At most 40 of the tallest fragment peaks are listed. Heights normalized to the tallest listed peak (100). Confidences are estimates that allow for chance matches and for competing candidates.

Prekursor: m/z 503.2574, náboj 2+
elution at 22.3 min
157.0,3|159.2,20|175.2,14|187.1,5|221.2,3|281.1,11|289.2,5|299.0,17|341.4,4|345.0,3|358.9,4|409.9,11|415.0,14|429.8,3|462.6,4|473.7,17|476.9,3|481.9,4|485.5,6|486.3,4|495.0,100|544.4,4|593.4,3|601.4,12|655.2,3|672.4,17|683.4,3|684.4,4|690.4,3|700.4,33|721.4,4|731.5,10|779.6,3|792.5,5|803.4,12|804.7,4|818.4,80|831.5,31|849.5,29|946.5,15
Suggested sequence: RGAQMGVMR
Conf.: 99%
PTMs: none
Chemical formula: C39H72N16O11S2
Calculated mass: 1004.5008 Da
Backbone bonds with an ion: 8 of 8
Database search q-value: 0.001
Observed mass: 1004.500 Da
Residues whose order the peaks leave open: none
Peak labels:
157.0,3 <?>|159.2,20 <?>|175.2,14 <y1>|187.1,5 <?>|221.2,3 <?>|281.1,11 <?>|289.2,5 <y2-NH3>|299.0,17 <?>|341.4,4 <?>|345.0,3 <?>|358.9,4 <?>|409.9,11 <?>|415.0,14 <?>|429.8,3 <?>|462.6,4 <?>|473.7,17 <?>|476.9,3 <?>|481.9,4 <?>|485.5,6 <?>|486.3,4 <?>|495.0,100 <?>|544.4,4 <b5>|593.4,3 <y5>|601.4,12 <b6>|655.2,3 <?>|672.4,17 <a7>|683.4,3 <b7-NH3>|684.4,4 <?>|690.4,3 <?>|700.4,33 <b7>|721.4,4 <y6>|731.5,10 <?>|779.6,3 <?>|792.5,5 <y7>|803.4,12 <a8>|804.7,4 <?>|818.4,80 <?>|831.5,31 <b8>|849.5,29 <y8>|946.5,15 <?>

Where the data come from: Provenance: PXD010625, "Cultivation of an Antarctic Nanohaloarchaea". Sample conditions: run type: fraction series; organism: Candidatus Nanohaloarchaeum antarcticus with Halorubrum lacusprofundi (enrichment co-culture); material: cells (whole cell protein extract); extract: SDS-PAGE gel slice, in-gel trypsin digest; fraction: gel slice 175-315 kDa. Peptides were generated by digestion with trypsin. Data acquired on Orbitrap Fusion Lumos. MS2 resolution: low (0.5 m/z tolerance).